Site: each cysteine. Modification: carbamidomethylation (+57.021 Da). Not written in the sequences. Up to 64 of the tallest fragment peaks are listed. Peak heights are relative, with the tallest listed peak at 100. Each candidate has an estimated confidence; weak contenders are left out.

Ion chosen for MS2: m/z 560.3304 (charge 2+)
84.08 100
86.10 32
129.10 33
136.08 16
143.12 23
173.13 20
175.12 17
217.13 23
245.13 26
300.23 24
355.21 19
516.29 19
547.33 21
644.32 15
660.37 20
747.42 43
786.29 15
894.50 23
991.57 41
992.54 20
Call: KPFSLITASR (0.99)
Formula: C51H86N14O14; Calculated monoisotopic mass: 1118.6448 Da; Error: +1.3 ppm; Bond coverage: 5 of 9; Organism: Streptococcus pneumoniae
Assignments: {"imm K-NH3": 84.08, "y7+": 747.42, "y9+": 991.57, "imm L/I": 86.10, "y2-NH3+": 245.13, "y8+": 894.50, "y5+": 547.33, "b3-H2O+": 355.21, "y1+": 175.12}

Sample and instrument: Species in the dataset: Streptococcus pneumoniae TIGR4 and Streptococcus pneumoniae D39. Recorded for this sample: strain: TIGR4; genotype: wild type; material: cell lysate; extract: size-exclusion fractions 4-5, >10 kDa, SDS-PAGE band. Digested with trypsin. Spectrometer: Q Exactive HF.